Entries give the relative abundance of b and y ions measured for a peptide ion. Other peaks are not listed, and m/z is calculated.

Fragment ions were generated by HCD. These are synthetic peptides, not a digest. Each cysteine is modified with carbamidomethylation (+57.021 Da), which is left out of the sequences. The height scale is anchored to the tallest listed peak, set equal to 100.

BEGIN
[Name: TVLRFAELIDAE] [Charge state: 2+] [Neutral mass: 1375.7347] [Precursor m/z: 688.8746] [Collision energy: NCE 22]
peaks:
148.060 42 = y1
201.123 14 = b2
219.098 50 = y2
334.124 61 = y3
409.232 2 = b7++
447.209 22 = y4
465.774 30 = b8++
470.309 3 = b4
522.316 29 = b9++
560.293 10 = y5
579.830 100 = b10++
615.348 29 = b11++
617.377 3 = b5
817.457 28 = b7
930.541 71 = b8
1043.625 96 = b9
1158.652 45 = b10
1176.626 6 = y10
1229.689 16 = b11
END

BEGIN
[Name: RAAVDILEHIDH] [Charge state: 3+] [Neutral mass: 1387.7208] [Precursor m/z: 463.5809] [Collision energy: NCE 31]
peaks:
156.077 28 = y1
257.143 2 = b5++
261.127 17 = y4++
271.104 19 = y2
299.183 7 = b3
313.685 1 = b6++
325.648 5 = y5++
382.190 11 = y6++
384.188 17 = y3
398.251 11 = b4
438.732 7 = y7++
496.246 4 = y8++
503.277 7 = b9++
513.278 100 = b5
521.247 22 = y4
617.333 11 = b11++
626.362 51 = b6
650.289 19 = y5
739.446 10 = b7
763.373 12 = y6
868.489 10 = b8
876.457 1 = y7
END

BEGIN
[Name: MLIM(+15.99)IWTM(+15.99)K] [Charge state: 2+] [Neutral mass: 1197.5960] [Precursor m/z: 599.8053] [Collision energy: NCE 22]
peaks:
147.113 9 = y1
245.132 85 = b2
294.148 9 = y2
358.216 21 = b3
395.196 35 = y3
477.743 100 = y7++
505.251 27 = b4
534.285 23 = y8++
581.275 44 = y4
618.335 24 = b5
694.359 33 = y5
804.415 14 = b6
841.395 58 = y6
905.462 4 = b7
954.479 72 = y7
1052.498 4 = b8
1067.563 12 = y8
END

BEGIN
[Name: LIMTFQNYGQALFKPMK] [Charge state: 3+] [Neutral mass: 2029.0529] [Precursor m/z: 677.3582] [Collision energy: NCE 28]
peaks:
147.113 4 = y1
227.175 41 = b2
358.216 3 = b3
375.206 24 = y3
459.264 3 = b4
503.301 8 = y4
510.289 3 = y9++
591.821 1 = y10++
648.842 7 = y11++
650.369 8 = y5
712.871 11 = y12++
763.453 6 = y6
786.406 29 = y13++
828.434 5 = b14++
834.491 6 = y7
836.929 37 = y14++
848.433 1 = b7
876.961 3 = b15++
902.450 100 = y15++
958.992 8 = y16++
962.549 1 = y8
1019.571 11 = y9
1182.634 4 = y10
1296.677 5 = y11
END

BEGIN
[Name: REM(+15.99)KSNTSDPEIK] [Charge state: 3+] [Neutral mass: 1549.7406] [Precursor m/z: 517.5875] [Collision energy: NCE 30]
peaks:
147.113 24 = y1
260.197 44 = y2
286.151 3 = b2
324.660 2 = b5++
381.682 4 = b6++
432.206 2 = b7++
433.186 7 = b3
486.292 79 = y4
533.235 100 = b9++
561.281 7 = b4
581.761 3 = b10++
601.319 4 = y5
633.306 2 = y11++
646.283 53 = b11++
648.313 4 = b5
688.351 14 = y6
702.825 7 = b12++
789.399 8 = y7
903.442 4 = y8
990.474 3 = y9
1065.463 4 = b9
END

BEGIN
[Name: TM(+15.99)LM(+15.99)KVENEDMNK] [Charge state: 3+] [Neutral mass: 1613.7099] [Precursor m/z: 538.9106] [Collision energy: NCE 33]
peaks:
147.113 58 = y1
249.090 50 = b2
261.156 100 = y2
362.174 11 = b3
392.196 31 = y3
509.210 10 = b4
553.761 31 = y9++
612.268 6 = b10++
627.279 30 = y10++
636.266 22 = y5
683.821 54 = y11++
736.373 6 = b6
750.309 41 = y6
757.338 21 = y12++
879.351 44 = y7
978.420 30 = y8
1106.515 30 = y9
END

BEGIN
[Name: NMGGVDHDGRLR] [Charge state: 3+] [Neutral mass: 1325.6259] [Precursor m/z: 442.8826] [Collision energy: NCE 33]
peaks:
175.119 10 = y1
246.091 7 = b2
251.166 29 = y4++
288.203 5 = y2
377.209 69 = y6++
434.723 11 = y7++
484.257 3 = y8++
501.326 11 = y4
512.768 25 = y9++
541.279 100 = y10++
606.799 12 = y11++
616.353 2 = y5
END

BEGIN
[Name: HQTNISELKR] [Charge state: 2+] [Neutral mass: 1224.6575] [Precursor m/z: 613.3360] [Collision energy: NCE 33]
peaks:
175.119 27 = y1
266.125 70 = b2
303.214 3 = y2
367.172 6 = b3
416.298 7 = y3
481.215 3 = b4
544.807 16 = y9++
594.299 6 = b5
632.373 21 = y5
745.457 7 = y6
810.374 3 = b7
859.500 20 = y7
960.547 100 = y8
1051.553 3 = b9
1088.606 47 = y9
END

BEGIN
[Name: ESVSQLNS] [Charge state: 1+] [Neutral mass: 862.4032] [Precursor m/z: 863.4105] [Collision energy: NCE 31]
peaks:
217.082 50 = b2
220.093 40 = y2
316.150 100 = b3
333.177 38 = y3
403.182 50 = b4
531.241 83 = b5
548.267 22 = y5
644.325 55 = b6
END

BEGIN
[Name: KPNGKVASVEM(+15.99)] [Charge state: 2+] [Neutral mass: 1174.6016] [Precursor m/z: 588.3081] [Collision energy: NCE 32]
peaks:
166.053 100 = y1
226.155 10 = b2
295.096 40 = y2
394.164 11 = y3
397.219 14 = b4
441.264 11 = b9++
505.785 26 = b10++
524.261 14 = y10++
525.314 12 = b5
624.383 15 = b6
695.420 23 = b7
782.452 22 = b8
881.520 58 = b9
950.461 15 = y9
1010.563 45 = b10
1047.514 17 = y10
END

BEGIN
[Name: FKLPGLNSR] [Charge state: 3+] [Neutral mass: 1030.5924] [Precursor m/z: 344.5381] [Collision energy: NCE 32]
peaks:
175.119 39 = y1
262.151 31 = y2
276.171 21 = b2
322.180 10 = y6++
376.194 100 = y3
389.255 27 = b3
489.278 15 = y4
543.329 13 = b5
546.299 26 = y5
643.352 23 = y6
756.436 3 = y7
END

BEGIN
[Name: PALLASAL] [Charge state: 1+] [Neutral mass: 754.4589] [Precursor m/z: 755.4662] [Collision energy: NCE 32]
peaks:
169.097 46 = b2
203.139 2 = y2
282.181 100 = b3
290.171 3 = y3
361.208 2 = y4
395.265 36 = b4
466.302 27 = b5
474.292 4 = y5
553.334 13 = b6
587.376 1 = y6
624.372 7 = b7
END

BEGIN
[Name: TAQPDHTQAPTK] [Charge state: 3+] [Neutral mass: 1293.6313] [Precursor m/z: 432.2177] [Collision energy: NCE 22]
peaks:
147.113 2 = y1
173.092 35 = b2
301.151 6 = b3
345.213 6 = y3
391.711 5 = y7++
416.250 3 = y4
449.225 2 = y8++
497.751 100 = y9++
561.781 28 = y10++
597.299 22 = y11++
645.357 3 = y6
782.416 2 = y7
994.495 2 = y9
END

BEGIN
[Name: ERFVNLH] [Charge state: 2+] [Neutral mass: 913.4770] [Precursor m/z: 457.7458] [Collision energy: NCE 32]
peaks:
156.077 100 = y1
269.161 7 = y2
286.151 4 = b2
383.204 3 = y3
393.224 5 = y6++
433.219 4 = b3
482.272 2 = y4
532.288 8 = b4
646.331 51 = b5
759.415 28 = b6
END